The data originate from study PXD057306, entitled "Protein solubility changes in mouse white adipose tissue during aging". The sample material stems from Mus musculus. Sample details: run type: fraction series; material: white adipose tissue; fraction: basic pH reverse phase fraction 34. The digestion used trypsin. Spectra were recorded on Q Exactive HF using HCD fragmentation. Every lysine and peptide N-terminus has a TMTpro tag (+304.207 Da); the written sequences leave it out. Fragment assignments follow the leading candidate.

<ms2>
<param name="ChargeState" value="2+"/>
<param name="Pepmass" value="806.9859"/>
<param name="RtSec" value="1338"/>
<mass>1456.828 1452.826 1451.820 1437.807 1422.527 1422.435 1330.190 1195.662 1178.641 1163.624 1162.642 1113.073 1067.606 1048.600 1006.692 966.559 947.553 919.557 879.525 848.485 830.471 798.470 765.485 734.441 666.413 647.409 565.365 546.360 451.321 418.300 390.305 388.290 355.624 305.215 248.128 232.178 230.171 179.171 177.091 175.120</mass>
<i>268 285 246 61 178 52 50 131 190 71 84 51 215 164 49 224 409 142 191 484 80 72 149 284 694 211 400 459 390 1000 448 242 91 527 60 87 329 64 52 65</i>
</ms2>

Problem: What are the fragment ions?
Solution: y1+ +K (451.32), y2+ +N (565.37), y3+ +T (666.41), y4+ +V (765.49), y5+ +N (879.53), y6+ +S (966.56), y7+ +T (1067.61), y8+ +Q (1195.66), b1+ +I (418.30), b2+ +Q (546.36), b3+ +T (647.41), b4+ +S (734.44), b5+ +N (848.49), b6+ +V (947.55), b7+ +T (1048.60), b8+ +N (1162.64), y8-NH3+ (1178.64), b5-H2O+ (830.47), a1+ (390.31), a6+ (919.56), parent-NH3++ (798.47), tag ion (305.22)

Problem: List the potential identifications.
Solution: IQTSNVTNK
How sure: very strong
Alternatives: none

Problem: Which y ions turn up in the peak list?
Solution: y1, y2, y3, y4, y5, y6, y7 and y8.

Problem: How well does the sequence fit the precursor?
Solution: The theoretical value, m/z 806.9793, yields a relative error of +8.1 ppm.

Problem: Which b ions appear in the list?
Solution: b1, b2, b3, b4, b5, b6, b7 and b8.

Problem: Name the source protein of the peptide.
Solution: RNA-binding protein Raly (Raly, Q64012), residues 5 to 13.